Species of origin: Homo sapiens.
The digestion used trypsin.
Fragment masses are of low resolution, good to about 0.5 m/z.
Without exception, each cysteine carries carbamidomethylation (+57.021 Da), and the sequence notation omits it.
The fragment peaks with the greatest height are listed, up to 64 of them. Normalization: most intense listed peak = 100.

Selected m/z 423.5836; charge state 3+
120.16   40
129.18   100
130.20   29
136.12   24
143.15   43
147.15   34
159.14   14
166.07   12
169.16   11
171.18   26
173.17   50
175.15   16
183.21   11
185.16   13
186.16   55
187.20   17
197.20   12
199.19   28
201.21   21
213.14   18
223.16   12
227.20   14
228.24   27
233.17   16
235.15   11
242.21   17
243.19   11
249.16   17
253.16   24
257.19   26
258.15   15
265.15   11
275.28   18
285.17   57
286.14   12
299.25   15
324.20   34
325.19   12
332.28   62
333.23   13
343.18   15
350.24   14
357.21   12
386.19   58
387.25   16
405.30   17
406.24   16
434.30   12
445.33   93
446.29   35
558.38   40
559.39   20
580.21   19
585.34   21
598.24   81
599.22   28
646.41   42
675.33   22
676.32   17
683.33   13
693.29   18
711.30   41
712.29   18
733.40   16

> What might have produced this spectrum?
HFTPDLLLGKK
Assignment confidence: firm, 99%

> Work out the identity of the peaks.
imm. F (120.16); y1-H2O (129.18); b2 2+ (143.15); y1 (147.15); b4 2+ (242.21); a2 or y2-H2O (257.19); y2 (275.28); b2 (285.17); y3 (332.28); b3 (386.19); b3 13C (387.25); y4 (445.33); y4 13C (446.29); y5 (558.38); y5 13C (559.39); b5 (598.24); b5 13C (599.22); b6 (711.30); b6 13C (712.29)

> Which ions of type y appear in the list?
y1, y2, y3, y4 and y5.